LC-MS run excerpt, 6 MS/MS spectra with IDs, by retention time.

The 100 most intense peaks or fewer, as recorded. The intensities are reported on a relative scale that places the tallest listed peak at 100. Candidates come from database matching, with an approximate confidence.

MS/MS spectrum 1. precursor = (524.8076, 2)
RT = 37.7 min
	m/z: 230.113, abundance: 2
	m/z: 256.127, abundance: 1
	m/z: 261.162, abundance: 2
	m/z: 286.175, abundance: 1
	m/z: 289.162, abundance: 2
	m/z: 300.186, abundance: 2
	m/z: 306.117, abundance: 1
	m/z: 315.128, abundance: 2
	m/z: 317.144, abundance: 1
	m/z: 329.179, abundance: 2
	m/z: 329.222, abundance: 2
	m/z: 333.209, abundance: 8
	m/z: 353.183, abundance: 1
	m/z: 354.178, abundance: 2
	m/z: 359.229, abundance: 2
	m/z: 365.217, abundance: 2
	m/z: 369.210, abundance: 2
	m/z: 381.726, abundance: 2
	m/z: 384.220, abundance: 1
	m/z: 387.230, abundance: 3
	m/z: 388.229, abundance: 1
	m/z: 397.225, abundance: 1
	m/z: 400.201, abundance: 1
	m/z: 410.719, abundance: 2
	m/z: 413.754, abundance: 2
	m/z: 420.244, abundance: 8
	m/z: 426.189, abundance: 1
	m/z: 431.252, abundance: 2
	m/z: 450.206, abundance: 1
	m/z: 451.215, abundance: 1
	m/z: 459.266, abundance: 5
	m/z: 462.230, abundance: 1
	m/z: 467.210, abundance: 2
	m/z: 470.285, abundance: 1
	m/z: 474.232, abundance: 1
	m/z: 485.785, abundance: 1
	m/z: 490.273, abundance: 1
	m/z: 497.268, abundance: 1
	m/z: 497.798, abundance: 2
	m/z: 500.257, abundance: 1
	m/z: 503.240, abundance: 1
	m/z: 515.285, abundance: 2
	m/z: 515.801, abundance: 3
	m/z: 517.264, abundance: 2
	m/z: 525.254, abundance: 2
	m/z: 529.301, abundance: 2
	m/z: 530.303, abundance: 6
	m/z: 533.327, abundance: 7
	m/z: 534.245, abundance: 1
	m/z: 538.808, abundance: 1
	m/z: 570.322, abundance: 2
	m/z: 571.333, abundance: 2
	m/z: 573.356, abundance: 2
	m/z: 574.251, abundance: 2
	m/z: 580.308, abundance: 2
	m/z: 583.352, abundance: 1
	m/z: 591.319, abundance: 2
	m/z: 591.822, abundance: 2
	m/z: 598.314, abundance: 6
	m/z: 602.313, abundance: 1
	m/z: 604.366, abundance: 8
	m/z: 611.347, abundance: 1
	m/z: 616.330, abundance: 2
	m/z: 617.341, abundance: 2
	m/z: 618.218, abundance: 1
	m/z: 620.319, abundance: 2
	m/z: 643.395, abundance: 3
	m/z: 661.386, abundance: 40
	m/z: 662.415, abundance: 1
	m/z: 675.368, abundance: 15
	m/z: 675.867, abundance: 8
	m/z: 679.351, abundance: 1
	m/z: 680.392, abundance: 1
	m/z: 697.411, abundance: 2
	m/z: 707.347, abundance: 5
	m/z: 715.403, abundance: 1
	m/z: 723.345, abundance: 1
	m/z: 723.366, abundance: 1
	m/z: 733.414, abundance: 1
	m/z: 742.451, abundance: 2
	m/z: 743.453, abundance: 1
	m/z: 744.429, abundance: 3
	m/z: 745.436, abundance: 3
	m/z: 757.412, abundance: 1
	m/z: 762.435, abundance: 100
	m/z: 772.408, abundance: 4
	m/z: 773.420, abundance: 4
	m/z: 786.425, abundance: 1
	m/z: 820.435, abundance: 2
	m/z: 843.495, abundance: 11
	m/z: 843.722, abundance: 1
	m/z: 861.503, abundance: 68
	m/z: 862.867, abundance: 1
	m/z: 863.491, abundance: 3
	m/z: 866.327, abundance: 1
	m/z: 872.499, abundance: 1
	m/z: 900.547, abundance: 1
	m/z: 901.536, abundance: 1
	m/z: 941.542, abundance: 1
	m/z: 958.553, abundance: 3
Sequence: SVVTGAISSVK picked at isotope +1 90%
Fragment annotation:
- 230.11: int. TGA
- 286.18: b3
- 329.18: int. VTGA
- 333.21: y3
- 359.23: a4
- 369.21: b4-H2O
- 381.73: y8 2+
- 387.23: b4
- 420.24: y4
- 431.25: y9 2+
- 497.27: b6-H2O
- 515.29: b6
- 515.80: parent-NH3 2+
- 533.33: y5
- 604.37: y6
- 661.39: y7
- 715.40: b8
- 744.43: y8-H2O
- 745.44: y8-H2O iso1
- 762.44: y8
- 843.50: y9-H2O
- 861.50: y9

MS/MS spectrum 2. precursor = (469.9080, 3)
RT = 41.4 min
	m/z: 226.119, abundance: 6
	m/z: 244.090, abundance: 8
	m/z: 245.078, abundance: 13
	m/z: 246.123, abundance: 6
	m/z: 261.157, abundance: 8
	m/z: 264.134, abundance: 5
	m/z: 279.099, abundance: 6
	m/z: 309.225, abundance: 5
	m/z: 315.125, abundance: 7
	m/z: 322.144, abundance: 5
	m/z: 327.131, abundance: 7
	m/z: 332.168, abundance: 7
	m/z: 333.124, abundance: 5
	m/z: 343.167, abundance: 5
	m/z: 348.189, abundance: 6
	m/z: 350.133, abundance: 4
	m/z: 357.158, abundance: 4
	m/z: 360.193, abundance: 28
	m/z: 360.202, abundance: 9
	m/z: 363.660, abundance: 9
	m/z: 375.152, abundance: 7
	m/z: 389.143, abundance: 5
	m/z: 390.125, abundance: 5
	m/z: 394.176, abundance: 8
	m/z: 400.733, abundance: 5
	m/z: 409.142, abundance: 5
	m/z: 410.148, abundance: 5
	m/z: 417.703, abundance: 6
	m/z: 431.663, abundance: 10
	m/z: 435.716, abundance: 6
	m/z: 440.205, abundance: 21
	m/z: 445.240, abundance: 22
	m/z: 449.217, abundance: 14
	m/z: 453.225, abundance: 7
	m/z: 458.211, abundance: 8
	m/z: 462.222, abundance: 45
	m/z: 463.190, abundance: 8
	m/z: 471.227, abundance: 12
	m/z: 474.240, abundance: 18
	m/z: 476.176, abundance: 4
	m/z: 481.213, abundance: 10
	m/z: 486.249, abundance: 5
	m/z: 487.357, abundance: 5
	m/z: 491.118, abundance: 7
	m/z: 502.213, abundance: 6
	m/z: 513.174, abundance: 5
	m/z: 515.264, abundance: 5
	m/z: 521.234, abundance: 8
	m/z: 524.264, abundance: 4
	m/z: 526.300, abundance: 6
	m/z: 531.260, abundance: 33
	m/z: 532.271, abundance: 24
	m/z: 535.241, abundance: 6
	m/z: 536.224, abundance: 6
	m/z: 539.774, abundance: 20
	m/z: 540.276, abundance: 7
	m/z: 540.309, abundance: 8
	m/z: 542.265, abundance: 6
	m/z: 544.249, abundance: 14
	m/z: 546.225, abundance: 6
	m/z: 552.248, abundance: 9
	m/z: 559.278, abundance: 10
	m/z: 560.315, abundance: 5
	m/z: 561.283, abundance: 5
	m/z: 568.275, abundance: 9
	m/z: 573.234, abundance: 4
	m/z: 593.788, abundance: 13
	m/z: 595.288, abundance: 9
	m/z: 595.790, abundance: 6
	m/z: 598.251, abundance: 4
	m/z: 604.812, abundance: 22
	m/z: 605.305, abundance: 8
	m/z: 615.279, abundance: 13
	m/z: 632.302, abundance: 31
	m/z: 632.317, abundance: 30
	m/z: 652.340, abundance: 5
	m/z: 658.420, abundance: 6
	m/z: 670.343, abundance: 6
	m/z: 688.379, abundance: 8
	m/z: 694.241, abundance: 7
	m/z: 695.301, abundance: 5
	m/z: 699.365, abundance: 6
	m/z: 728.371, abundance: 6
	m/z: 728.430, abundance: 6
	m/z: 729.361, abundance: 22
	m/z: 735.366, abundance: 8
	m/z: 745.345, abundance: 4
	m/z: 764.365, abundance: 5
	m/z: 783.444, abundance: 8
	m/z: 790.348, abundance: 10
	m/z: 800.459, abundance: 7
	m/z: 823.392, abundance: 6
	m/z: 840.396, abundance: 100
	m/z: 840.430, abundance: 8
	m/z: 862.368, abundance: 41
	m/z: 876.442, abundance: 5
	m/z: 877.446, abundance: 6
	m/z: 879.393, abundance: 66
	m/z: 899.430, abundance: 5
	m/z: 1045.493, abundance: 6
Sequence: SLEDYIKNPSNK 90%
Fragment annotation:
- 261.16: y2
- 348.19: y3
- 400.73: y7 2+
- 445.24: y4
- 531.26: y9-NH3 2+
- 539.77: y9 2+
- 540.28: y9 2+ iso1
- 542.27: y5-NH3
- 559.28: y5
- 595.29: y10-H2O 2+
- 595.79: y10-H2O 2+ iso1
- 652.34: y11-NH3 2+
- 670.34: y6-NH3
- 783.44: y7-NH3
- 800.46: y7

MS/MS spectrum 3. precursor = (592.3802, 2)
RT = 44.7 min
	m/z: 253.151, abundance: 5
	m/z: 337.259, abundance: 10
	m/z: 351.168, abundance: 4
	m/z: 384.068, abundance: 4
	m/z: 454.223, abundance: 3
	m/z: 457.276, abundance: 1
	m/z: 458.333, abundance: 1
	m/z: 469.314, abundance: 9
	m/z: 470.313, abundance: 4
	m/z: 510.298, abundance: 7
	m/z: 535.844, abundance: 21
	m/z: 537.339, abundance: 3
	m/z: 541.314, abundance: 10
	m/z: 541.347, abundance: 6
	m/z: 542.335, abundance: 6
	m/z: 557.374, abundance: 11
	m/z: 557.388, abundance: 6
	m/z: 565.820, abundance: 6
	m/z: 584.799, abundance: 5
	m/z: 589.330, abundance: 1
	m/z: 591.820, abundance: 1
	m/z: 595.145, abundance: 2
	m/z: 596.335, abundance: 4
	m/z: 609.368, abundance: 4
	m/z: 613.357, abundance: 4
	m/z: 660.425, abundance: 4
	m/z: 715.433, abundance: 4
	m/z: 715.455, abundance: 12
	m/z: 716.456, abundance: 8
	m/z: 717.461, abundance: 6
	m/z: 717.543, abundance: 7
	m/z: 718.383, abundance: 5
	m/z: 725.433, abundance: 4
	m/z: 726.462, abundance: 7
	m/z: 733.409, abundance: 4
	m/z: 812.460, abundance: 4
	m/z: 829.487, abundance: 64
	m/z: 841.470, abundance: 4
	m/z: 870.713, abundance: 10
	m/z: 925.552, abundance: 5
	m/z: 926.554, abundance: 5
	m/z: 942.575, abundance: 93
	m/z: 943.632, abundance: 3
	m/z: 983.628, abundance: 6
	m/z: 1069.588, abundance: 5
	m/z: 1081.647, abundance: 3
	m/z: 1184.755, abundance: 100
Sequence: LKLNGTVIVAR 99%
Fragment annotation:
- 337.26: b3-H2O
- 469.31: b4
- 470.31: b4 iso1
- 535.84: y10 2+
- 557.37: y5
- 609.37: b6-H2O
- 715.46: y7
- 716.46: y7 iso1
- 717.46: y7 iso2
- 726.46: b7
- 812.46: y8-NH3
- 829.49: y8
- 925.55: y9-NH3
- 926.55: y9-NH3 iso1
- 942.58: y9

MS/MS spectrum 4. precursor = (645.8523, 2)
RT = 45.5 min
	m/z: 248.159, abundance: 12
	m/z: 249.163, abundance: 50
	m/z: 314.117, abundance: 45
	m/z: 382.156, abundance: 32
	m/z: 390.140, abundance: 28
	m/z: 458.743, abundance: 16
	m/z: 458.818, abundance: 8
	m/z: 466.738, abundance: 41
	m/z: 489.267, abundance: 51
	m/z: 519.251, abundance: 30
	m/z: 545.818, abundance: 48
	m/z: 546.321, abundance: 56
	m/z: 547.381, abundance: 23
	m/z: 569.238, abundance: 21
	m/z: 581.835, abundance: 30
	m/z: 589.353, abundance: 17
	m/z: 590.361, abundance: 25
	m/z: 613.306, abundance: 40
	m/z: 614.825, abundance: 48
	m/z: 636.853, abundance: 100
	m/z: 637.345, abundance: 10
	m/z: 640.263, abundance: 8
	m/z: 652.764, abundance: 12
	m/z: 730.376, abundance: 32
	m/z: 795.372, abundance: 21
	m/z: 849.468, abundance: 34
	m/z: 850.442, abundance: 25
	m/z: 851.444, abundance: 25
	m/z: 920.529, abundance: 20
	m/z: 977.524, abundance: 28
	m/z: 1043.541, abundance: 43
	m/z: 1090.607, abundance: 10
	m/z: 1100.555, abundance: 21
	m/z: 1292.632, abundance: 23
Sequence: EALKMEELVTK 90%
Fragment annotation:
- 248.16: y2
- 489.27: y8 2+
- 589.35: y5
- 636.85: parent-H2O 2+
- 637.35: parent-NH3 2+
- 977.52: y8
- 1043.54: b9
- 1090.61: y9

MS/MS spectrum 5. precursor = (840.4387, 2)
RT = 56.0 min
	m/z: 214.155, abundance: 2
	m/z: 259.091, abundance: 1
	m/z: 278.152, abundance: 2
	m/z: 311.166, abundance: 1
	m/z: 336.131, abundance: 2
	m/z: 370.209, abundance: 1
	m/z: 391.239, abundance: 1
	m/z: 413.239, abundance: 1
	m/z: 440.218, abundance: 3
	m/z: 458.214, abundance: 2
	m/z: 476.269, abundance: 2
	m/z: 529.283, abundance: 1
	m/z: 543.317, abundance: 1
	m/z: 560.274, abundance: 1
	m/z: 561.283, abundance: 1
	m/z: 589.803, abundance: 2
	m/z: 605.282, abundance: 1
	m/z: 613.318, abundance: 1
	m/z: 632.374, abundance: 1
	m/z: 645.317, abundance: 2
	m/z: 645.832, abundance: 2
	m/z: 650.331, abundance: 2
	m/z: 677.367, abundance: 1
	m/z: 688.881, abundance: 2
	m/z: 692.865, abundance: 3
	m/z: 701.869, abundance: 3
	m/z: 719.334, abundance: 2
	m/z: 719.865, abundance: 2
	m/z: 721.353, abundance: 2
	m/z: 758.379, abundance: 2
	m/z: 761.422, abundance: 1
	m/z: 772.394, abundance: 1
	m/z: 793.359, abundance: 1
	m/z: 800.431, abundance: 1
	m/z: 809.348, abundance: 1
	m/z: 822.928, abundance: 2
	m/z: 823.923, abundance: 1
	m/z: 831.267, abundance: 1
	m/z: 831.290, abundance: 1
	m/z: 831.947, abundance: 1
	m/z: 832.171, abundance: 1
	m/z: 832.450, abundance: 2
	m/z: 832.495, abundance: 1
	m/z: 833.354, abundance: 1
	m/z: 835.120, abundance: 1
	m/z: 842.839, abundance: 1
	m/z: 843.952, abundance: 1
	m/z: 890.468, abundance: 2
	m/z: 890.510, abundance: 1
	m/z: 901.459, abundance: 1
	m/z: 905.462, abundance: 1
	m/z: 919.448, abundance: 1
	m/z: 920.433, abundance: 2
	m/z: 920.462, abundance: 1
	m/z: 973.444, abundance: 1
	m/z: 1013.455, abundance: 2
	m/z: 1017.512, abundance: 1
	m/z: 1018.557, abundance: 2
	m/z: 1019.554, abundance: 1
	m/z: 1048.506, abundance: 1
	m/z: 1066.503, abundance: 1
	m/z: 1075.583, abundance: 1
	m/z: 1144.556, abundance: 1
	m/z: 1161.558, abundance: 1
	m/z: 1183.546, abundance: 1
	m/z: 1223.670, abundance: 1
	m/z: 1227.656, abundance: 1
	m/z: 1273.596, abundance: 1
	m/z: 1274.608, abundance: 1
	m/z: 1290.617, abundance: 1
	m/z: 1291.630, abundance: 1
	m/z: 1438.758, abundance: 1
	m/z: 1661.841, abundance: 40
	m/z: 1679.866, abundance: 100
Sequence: QISEFGKEEIQIMK 99%
Fragment annotation:
- 214.16: a2
- 278.15: y2
- 311.17: b3-H2O
- 391.24: y3
- 440.22: b4-H2O
- 529.28: y9-H2O 2+
- 605.28: b5
- 632.37: y5
- 645.32: b11 2+
- 692.87: b12-H2O 2+
- 701.87: b12 2+
- 719.87: y12 2+
- 758.38: b13-H2O 2+
- 761.42: y6
- 772.39: b7-H2O
- 890.47: y7
- 901.46: b8-H2O
- 919.45: b8
- 1018.56: y8
- 1019.55: y8 iso1
- 1048.51: b9
- 1075.58: y9
- 1144.56: b10-NH3
- 1161.56: b10
- 1679.87: parent

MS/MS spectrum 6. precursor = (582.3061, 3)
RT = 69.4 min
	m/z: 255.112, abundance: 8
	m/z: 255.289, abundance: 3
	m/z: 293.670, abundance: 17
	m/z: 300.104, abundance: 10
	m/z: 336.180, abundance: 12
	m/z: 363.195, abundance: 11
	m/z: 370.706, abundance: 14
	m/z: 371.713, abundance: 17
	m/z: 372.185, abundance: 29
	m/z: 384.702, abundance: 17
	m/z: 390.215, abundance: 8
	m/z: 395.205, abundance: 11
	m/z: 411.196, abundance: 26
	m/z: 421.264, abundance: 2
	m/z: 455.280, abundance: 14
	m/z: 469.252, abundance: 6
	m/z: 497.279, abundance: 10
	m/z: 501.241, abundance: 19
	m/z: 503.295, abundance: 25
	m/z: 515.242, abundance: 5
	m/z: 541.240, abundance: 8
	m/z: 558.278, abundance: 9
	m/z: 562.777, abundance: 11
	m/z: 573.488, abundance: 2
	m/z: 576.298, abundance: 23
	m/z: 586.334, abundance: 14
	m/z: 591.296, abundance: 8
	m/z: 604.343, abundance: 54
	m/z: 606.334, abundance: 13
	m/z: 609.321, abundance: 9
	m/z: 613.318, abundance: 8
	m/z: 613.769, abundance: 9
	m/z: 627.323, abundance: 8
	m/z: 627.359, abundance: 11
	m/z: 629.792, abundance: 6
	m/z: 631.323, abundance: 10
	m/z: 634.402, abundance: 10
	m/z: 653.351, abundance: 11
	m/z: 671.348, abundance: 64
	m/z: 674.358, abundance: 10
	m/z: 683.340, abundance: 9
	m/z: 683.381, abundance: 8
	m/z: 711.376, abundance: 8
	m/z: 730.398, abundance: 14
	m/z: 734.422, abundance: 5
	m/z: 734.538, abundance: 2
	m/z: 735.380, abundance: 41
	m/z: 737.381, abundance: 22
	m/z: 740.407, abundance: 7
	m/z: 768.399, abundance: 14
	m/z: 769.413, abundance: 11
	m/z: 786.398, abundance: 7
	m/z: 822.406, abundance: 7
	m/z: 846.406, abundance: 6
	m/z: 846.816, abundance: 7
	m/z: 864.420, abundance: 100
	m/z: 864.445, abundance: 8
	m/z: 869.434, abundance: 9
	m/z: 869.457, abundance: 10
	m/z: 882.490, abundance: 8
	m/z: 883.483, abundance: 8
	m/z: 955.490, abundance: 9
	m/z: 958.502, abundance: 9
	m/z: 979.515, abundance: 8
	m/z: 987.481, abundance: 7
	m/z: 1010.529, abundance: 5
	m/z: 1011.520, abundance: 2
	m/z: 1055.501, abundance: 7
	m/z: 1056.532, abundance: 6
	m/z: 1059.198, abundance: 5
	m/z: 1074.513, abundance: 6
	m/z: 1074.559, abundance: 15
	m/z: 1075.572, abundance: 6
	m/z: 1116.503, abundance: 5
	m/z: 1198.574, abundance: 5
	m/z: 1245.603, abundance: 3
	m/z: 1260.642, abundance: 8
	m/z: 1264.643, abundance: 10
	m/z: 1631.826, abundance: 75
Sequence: IGDAKWPIEMTLTNR 99%
Fragment annotation:
- 293.67: y5-H2O 2+
- 336.18: b6 2+
- 372.19: int. GDAK
- 384.70: b7 2+
- 390.22: y3
- 503.30: y4
- 562.78: b10-NH3 2+
- 576.30: parent-H2O 3+
- 586.33: y5-H2O
- 604.34: y5
- 653.35: b6-H2O
- 671.35: b6
- 730.40: y12 2+
- 735.38: y6
- 740.41: a7
- 768.40: b7
- 846.41: y7-H2O
- 864.42: y7
- 864.45: b8-NH3
- 1010.53: b9
- 1056.53: y9-H2O
- 1074.56: y9
- 1260.64: y10
- 1631.83: y14

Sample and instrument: Species sampled: Flavobacterium johnsoniae. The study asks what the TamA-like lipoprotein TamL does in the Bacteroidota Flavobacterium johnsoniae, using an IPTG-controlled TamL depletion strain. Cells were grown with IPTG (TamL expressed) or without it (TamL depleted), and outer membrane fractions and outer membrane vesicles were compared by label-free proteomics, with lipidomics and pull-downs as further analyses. Conditions of this sample: medium: CYE medium. The protease used was trypsin. Data were collected on timsTOF Pro.